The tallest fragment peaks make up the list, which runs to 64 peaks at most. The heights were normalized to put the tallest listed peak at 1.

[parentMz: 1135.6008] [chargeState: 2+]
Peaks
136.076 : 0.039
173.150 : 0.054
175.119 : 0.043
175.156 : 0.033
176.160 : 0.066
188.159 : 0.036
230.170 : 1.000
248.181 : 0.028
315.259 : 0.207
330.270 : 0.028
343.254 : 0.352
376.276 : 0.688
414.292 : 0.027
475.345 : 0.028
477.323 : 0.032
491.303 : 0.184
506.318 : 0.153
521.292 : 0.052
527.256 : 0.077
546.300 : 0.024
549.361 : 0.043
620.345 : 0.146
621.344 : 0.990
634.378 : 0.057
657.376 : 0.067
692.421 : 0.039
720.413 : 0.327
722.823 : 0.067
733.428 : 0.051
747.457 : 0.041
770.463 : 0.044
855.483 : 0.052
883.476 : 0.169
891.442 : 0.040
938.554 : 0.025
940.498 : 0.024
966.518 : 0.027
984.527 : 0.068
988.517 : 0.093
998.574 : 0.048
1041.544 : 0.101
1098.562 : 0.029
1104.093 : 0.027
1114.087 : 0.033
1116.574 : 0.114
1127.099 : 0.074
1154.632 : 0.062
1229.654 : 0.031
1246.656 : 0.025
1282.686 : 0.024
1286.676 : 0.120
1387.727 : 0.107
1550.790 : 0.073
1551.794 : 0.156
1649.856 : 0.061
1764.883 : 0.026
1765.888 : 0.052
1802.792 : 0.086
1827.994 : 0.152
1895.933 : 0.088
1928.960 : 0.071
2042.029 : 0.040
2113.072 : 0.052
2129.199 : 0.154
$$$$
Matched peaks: 376.276: y1 +K(+229.16); 491.303: y2 +D; 620.345: y3 +E; 733.428: y4 +L; 988.517: y7 +N(-17.03)GT; 1116.574: y8 +Q; 1229.654: y9 +I; 1286.676: y10 +G; 1387.727: y11 +T; 1550.790: y12 +Y; 1649.856: y13 +V; 1764.883: y14 +D; 343.254: b1 +(+229.16)-L; 506.318: b2 +Y; 621.344: b3 +D; 720.413: b4 +V; 883.476: b5 +Y; 984.527: b6 +T; 1041.544: b7 +G; 1154.632: b8 +I; 1282.686: b9 +Q; 1098.562: y8-H2O; 966.518: b6-H2O; 315.259: a1; 692.421: a4; 855.483: a5; 136.076: Y immonium; 230.170: tag ion; 1765.888: y14 13C
Proposed peptide: (+229.16)-LYDVYTGIQN(-17.03)GTLEDK(+229.16)
Reliability: likely

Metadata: Source organism: Staphylococcus aureus. Recorded for this sample: tmt mix: ticagrelor doses and temperatures (2D thermal proteome profiling). The digestion used trypsin. The instrument used was Q Exactive.